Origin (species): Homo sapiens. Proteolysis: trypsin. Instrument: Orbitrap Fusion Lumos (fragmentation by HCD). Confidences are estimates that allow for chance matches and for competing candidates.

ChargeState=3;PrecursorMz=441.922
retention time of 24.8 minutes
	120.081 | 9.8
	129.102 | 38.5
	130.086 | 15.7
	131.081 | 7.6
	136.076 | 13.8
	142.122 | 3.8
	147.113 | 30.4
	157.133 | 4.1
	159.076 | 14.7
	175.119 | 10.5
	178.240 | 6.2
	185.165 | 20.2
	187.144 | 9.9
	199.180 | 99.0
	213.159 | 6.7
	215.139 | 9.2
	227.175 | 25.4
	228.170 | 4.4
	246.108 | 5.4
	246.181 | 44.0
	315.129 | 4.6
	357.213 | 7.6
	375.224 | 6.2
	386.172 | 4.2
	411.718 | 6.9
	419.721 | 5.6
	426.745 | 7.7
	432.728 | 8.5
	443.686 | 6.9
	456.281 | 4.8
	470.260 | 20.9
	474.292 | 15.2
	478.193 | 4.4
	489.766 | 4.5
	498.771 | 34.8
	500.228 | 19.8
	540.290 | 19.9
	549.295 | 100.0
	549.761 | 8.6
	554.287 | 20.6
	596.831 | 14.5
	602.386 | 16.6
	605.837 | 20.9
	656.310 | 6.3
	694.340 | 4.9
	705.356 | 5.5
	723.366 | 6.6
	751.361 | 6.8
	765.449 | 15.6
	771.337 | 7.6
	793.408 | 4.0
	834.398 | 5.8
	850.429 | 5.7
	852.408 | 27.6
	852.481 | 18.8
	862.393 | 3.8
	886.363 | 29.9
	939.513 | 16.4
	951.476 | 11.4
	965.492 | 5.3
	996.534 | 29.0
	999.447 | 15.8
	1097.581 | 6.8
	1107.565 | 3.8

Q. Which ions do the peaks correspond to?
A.
147.113 y1
246.181 y2
375.224 y3
474.292 y4
602.386 y5
765.449 y6
852.481 y7
426.745 y7++
939.513 y8
470.260 y8++
996.534 y9
498.771 y9++
1097.581 y10
549.295 y10++
605.837 y11++
227.175 b2
129.102 y1-H2O
130.086 y1-NH3
228.170 y2-H2O
357.213 y3-H2O
456.281 y4-H2O
489.766 y9-H2O++
540.290 y10-H2O++
596.831 y11-H2O++
199.180 a2
131.081 int(TG-CO)
159.076 int(TG)
187.144 int(LT-CO)
215.139 int(LT)
246.108 int(TGS)
136.076 Imm-Y

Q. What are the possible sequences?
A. {"LLTGSSYKVEVK": "secure"}
Probably mixed in: ILVLDDTNHER/3 at m/z 442.23, with y1 175.119, y5 656.310, y6 771.337, y7 886.363, y8 999.447